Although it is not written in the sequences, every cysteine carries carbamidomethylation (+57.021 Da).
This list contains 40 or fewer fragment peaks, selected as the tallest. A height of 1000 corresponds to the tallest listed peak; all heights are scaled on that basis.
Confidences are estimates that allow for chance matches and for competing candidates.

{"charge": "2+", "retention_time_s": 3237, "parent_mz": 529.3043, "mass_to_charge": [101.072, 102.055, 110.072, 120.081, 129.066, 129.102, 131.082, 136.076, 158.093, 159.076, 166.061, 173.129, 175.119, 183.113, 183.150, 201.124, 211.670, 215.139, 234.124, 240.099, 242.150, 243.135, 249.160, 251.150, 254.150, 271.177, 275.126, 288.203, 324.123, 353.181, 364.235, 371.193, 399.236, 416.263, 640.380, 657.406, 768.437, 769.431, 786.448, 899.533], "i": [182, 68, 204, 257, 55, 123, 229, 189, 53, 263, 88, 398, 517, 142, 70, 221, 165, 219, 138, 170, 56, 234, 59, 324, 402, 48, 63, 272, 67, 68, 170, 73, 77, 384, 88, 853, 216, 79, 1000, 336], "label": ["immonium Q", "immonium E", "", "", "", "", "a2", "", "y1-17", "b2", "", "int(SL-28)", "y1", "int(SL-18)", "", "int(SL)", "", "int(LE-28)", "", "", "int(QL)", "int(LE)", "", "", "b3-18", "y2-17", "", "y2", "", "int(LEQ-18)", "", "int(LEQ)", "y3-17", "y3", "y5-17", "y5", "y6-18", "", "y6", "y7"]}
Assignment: ASLEQLQIR - 99%
Calculated mass: 1056.5928 Da
Precursor mass error: +1.2 ppm
Explained intensity: 74%
Cleavages seen: 6 of 8
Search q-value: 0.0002
Protein: Laminin subunit alpha-5 (LAMA5, O15230)
Precursor neutral mass: 1056.594 Da
Specificity: one end was not made by the enzyme
Order taken from the database: A1-S2, Q5-L6

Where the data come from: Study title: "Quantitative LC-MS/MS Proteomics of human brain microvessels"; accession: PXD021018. Sample species: Homo sapiens. Experimental condition: material: brain microvessels; extract: tryptic peptides (FASP). Protein cleavage by trypsin. These are HCD spectra acquired on Q Exactive HF.